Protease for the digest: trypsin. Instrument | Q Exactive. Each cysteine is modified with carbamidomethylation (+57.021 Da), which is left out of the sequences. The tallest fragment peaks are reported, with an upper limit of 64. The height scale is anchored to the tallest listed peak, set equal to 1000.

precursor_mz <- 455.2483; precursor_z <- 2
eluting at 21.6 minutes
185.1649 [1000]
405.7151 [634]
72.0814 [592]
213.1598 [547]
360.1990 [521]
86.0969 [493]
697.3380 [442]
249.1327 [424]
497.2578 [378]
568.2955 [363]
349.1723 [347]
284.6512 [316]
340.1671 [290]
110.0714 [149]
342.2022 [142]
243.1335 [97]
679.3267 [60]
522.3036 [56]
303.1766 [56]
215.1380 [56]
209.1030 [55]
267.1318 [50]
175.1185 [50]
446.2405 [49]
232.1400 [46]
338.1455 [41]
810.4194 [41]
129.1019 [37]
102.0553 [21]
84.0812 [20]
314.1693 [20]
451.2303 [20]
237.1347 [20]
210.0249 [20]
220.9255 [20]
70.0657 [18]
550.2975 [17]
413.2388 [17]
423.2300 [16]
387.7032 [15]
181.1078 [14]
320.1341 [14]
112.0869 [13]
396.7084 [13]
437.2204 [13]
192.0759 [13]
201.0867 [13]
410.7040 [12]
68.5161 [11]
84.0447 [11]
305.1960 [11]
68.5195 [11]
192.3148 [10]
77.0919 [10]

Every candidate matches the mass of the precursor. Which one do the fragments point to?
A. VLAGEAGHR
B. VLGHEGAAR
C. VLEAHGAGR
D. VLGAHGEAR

Candidate C: VLEAHGAGR. b and y ion matches: 6 for A, 6 for B, 16 for C and 6 for D.

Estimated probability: 0.99
What each peak is: a2 at 185.1649 | y8 2+ at 405.7151 | Imm-V at 72.0814 | b2 at 213.1598 | y4 at 360.1990 | Imm-L/I at 86.0969 | y7 at 697.3380 | y5 2+ at 249.1327 | y5 at 497.2578 | y6 at 568.2955 | y7 2+ at 349.1723 | y6 2+ at 284.6512 | y7-H2O 2+ at 340.1671 | Imm-H at 110.0714 | b3 at 342.2022 | int(LE) at 243.1335 | y7-H2O at 679.3267 | a5 at 522.3036 | y3 at 303.1766 | int(LE-CO) at 215.1380 | int(AH) at 209.1030 | y1 at 175.1185 | precursor-H2O 2+ at 446.2405 | y2 at 232.1400 | int(EAH) at 338.1455 | y8 at 810.4194 | Imm-E at 102.0553 | int(LEA) at 314.1693 | int(LEAH) at 451.2303 | b5 at 550.2975 | b4 at 413.2388 | int(AH-CO) at 181.1078 | int(EAH-H2O) at 320.1341 | Imm-R-NH3 at 112.0869 | y8-H2O 2+ at 396.7084 | int(EA) at 201.0867 | Imm-E-H2O at 84.0447